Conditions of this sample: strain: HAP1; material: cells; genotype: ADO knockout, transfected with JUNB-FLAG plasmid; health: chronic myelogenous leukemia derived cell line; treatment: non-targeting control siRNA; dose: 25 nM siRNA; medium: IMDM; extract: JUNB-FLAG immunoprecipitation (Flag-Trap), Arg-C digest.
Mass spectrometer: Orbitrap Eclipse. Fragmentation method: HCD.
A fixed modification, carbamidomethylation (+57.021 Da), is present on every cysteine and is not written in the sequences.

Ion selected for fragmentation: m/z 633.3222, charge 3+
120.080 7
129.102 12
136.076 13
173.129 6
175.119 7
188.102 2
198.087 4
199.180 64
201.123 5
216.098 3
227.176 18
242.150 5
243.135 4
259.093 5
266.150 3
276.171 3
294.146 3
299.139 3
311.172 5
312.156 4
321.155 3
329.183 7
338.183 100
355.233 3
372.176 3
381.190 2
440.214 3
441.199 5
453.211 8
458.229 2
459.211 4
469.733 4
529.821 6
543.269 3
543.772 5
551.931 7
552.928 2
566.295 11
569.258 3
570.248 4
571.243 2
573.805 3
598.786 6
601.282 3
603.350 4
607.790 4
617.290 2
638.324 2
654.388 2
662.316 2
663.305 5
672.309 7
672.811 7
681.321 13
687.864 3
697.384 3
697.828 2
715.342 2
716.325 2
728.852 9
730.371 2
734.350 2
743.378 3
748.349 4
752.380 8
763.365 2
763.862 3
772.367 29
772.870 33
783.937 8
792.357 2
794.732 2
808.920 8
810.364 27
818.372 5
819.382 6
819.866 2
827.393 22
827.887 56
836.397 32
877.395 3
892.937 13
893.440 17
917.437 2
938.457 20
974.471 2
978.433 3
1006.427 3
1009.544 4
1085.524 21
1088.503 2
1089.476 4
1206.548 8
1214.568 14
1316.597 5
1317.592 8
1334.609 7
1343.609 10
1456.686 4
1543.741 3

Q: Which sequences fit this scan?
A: LLQSLEEFKEDIDYR
Match probability: 0.99
Also possible: -

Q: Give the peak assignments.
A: 120.080 immonium F; 136.076 immonium Y; 173.129 internal SL-CO; 175.119 y1; 188.102 internal QS-CO; 198.087 internal QS-H2O; 199.180 a2; 201.123 internal SL; 216.098 internal QS; 227.176 b2; 242.150 internal LQ; 243.135 internal LE; 259.093 internal EE; 276.171 internal FK; 311.172 internal LQS-H2O; 321.155 y2-NH3; 329.183 internal LQS; 338.183 y2; 355.233 b3; 372.176 internal LEE; 453.211 y3; 459.211 internal SLEE; 469.733 y7++; 543.269 y8++; 566.295 y4; 598.786 y9-H2O++; 607.790 y9++; 663.305 y5-H2O; 672.309 y10++; 672.811 y10++ isotope; 681.321 y5; 728.852 y11++; 763.365 y12-H2O++; 763.862 y12-NH3++; 772.367 y12++; 772.870 y12++ isotope; 792.357 y6-H2O; 810.364 y6; 827.393 y13-H2O++; 827.887 y13-NH3++; 836.397 y13++; 892.937 y14++; 893.440 y14++ isotope; 938.457 y7; 1085.524 y8; 1214.568 y9; 1343.609 y10; 1456.686 y11; 1543.741 y12

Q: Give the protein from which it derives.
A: Transcription elongation factor A protein-like 7 (TCEAL7, Q9BRU2), residues 41 to 55.

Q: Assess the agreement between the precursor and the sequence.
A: The calculated m/z equals 633.3229; accordingly, the error equals -1.1 ppm.